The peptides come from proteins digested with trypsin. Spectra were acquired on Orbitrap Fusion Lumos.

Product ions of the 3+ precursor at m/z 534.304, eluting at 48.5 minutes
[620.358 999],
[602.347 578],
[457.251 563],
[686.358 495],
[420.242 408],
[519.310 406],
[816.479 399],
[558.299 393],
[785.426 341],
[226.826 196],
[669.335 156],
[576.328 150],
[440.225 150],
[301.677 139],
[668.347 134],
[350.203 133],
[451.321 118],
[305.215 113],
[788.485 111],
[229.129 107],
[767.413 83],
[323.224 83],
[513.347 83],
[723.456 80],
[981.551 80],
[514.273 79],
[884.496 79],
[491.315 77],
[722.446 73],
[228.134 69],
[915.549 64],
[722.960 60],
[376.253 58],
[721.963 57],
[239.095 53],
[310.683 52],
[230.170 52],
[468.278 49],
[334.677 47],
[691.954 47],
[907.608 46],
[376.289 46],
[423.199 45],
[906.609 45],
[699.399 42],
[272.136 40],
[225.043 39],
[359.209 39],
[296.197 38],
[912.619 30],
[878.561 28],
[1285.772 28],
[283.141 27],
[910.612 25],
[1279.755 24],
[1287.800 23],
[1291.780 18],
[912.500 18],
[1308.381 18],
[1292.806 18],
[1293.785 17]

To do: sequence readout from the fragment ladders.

The neutral mass is 1599.890 Da for the 3+ precursor at m/z 534.304.

y ladder as read from the C-terminus, with water plus a proton (19.018) as the base:
y 457.251: +438.233 = a gap that this step does not resolve
y 558.299: +101.048 = T
y 686.358: +128.059 = Q
y 785.426: +99.068 = V
y 884.496: +99.070 = V
y 981.551: +97.055 = P
Going from the last y ion to the whole peptide (MH+): 619.35 = a mass that would fit E + W, after taking off the terminal +304.21

From the N-terminus, the b series, with one proton (1.007) as its origin:
b1 420.242: +419.235 = D with the terminal +304.21
b2 519.310: +99.068 = V
b3 620.358: +101.048 = T
b5 816.479: +196.121 = a mass that would fit P + V
b6 915.549: +99.070 = V

Partial sequence: [TMTpro]-DVTPVVQT[438.233].

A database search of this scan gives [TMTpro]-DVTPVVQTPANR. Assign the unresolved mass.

438.233 = PANR (calculated 438.234)
Whole peptide: calculated 1599.891 Da, measured 1599.890.

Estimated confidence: confident, 99%
Assigned peaks:
| m/z | ion |
|---|---|
| 228.134 | int(VQ) |
| 229.129 | y4^2+ |
| 272.136 | y2-NH3 |
| 283.141 | int(PAN) |
| 296.197 | int(PVV) |
| 305.215 | whole tag |
| 334.677 | y6-H2O^2+ |
| 420.242 | b1 |
| 440.225 | y4-NH3 |
| 457.251 | y4 |
| 491.315 | a2 |
| 519.310 | b2 |
| 558.299 | y5 |
| 602.347 | b3-H2O |
| 620.358 | b3 |
| 668.347 | y6-H2O |
| 669.335 | y6-NH3 |
| 686.358 | y6 |
| 699.399 | b4-H2O |
| 767.413 | y7-H2O |
| 785.426 | y7 |
| 788.485 | a5 |
| 816.479 | b5 |
| 884.496 | y8 |
| 915.549 | b6 |
| 981.551 | y9 |